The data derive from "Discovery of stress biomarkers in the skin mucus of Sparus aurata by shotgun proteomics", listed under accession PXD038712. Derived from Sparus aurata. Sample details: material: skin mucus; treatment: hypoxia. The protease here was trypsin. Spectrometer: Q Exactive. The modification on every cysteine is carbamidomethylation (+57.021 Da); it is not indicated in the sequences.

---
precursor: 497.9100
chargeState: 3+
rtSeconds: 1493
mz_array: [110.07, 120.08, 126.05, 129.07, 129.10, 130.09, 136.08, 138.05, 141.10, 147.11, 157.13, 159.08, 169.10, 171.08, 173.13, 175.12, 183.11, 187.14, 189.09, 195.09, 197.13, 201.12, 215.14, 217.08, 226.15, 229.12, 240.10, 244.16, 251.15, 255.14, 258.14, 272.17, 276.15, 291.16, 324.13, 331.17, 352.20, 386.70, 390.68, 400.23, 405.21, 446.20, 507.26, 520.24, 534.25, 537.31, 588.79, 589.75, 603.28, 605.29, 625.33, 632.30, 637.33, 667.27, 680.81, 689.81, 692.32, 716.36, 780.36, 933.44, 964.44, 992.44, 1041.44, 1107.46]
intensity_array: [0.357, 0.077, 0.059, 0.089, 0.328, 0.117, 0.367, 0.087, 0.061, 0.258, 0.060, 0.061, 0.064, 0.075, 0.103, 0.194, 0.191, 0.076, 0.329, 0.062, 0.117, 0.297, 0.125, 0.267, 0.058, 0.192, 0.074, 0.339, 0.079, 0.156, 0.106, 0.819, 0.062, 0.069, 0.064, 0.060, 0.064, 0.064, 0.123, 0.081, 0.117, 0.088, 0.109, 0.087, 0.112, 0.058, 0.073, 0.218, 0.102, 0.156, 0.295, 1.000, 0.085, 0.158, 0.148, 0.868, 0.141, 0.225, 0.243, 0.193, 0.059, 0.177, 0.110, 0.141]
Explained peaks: y(1) +K (147.11), y(3) +GS (291.16), y(4) +N (405.21), y(5) +E (534.25), y(6) +A (605.29), y(7) +S (692.32), y(10) +GEY (1041.44), y(11)^2 +H (589.75), b(2) +VT (201.12), b(6) (637.33), y(1)-18 (129.10), y(1)-17 (130.09), b(2)-18 (183.11), a(2) (173.13), int(HGE) (324.13), int(TIH) (352.20), immonium H (110.07), immonium Y (136.08)
Top hit: VTIHGEYSAENGSK
Confidence: 0.90
Mods: none; Molecular formula: C63H98N18O24; Share of listed intensity explained: 28%; Bond coverage: 10 of 13; Precursor neutral mass: 1490.708 Da; Residues the ladder does not order: V1-T2, G5-E6, G12-S13